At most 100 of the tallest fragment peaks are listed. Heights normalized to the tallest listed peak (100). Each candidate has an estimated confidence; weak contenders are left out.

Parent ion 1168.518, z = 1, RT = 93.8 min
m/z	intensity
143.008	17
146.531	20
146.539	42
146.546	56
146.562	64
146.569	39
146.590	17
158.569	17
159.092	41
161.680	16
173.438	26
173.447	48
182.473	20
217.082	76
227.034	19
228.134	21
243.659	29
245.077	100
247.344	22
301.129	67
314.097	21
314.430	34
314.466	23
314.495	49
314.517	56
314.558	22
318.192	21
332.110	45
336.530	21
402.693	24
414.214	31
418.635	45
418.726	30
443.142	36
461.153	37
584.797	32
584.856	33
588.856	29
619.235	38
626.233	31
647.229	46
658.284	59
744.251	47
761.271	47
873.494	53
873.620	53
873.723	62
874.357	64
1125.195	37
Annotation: 217.08: b2 +SE | 332.11: b3 +D | 461.15: b4 +E | 647.23: b5 +W | 761.27: b6 +N | 874.36: b7 +L | 443.14: b4-H2O | 744.25: b6-NH3 | 619.24: a5 | 414.21: int(WNL) | 159.09: imm. W
Likeliest peptide: SEDEWNLLY
P(correct): 99%
Formula: C53H73N11O19
Theoretical neutral mass: 1167.5084 Da
Share of listed intensity explained: 27%
Protein match: F-box DNA helicase 1 (FBH1, Q8NFZ0)
Position in protein: 911-919
Taxon: Homo sapiens
Order not fixed by the main ion series: S1-E2, L8-Y9

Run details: Sample species: Homo sapiens. Which protease was used? None; the peptides were measured undigested. Instrument used: Orbitrap Fusion.